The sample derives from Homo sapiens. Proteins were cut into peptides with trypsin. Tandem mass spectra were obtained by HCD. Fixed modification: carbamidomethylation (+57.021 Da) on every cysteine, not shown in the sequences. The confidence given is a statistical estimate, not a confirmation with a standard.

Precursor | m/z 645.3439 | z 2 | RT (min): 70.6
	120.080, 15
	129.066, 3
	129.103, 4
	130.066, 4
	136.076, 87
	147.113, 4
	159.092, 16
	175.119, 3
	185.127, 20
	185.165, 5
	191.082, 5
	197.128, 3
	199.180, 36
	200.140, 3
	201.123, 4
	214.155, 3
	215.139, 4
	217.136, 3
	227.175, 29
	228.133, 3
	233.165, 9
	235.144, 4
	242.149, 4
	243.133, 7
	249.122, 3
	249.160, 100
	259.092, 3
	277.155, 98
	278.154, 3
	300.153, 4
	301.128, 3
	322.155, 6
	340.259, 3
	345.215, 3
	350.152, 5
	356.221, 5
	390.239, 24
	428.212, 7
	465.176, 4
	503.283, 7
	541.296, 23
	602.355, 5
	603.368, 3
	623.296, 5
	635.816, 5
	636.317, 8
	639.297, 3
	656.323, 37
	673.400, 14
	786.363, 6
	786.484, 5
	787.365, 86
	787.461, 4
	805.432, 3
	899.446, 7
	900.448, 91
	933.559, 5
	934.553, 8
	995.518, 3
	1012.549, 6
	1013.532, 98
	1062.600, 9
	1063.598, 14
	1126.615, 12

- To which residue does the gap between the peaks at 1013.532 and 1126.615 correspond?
  The gap equals 113.083 and corresponds to leucine or isoleucine (L/I), which has a residue mass of 113.084.

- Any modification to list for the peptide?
  Yes, specifically a heavy SILAC label on R10.

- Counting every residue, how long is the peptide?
  10 residues.

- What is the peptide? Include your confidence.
  1. YLLLMDLQDR(+10.01) - confident

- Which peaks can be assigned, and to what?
  136.08 = imm(Y), 185.13 = y1, 199.18 = int(LL-CO), 214.16 = int(LQ-CO), 227.18 = int(LL), 242.15 = int(LQ), 249.16 = a2, 277.16 = b2, 278.15 = b2 iso1, 300.15 = y2, 340.26 = int(LLL), 390.24 = b3, 428.21 = y3, 541.30 = y4, 639.30 = y5-NH3, 656.32 = y5, 787.37 = y6, 900.45 = y7, 995.52 = y8-H2O, 1013.53 = y8, 1126.62 = y9

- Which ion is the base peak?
  The ion observed at m/z 249.160 is a2. It represents the first 2 residues (YL), charge 1+, minus CO.